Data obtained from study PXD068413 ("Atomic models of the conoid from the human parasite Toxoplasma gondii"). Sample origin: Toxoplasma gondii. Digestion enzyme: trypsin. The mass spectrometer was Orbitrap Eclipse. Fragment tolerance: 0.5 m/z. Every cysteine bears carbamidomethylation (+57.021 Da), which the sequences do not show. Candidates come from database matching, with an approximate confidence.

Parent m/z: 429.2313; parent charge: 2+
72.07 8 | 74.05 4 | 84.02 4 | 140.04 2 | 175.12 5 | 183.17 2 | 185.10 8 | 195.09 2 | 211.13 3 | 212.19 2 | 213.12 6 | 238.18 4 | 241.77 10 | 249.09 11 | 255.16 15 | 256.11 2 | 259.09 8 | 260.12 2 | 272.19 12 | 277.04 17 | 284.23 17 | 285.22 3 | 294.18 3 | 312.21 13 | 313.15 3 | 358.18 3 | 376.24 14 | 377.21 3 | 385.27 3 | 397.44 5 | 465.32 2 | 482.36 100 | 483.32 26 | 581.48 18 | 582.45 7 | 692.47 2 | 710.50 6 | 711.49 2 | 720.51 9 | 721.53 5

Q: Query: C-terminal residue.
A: R, arginine.

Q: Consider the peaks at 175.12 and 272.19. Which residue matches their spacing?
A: With a residue mass of 97.05, proline (P) matches the gap of 97.07.

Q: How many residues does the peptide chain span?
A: Residues: 7.

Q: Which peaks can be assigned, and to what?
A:
175.12 → y1
272.19 → y2
385.27 → y3
482.36 → y4
241.77 → y4^2
581.48 → y5
710.50 → y6
277.04 → b2
376.24 → b3
255.16 → y2-17
465.32 → y4-17
692.47 → y6-18
259.09 → b2-18
358.18 → b3-18
249.09 → a2
72.07 → imm. V
377.21 → b3+i
483.32 → y4+i
582.45 → y5+i
711.49 → y6+i

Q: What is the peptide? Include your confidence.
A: M(ox)EVPLPR [0.99]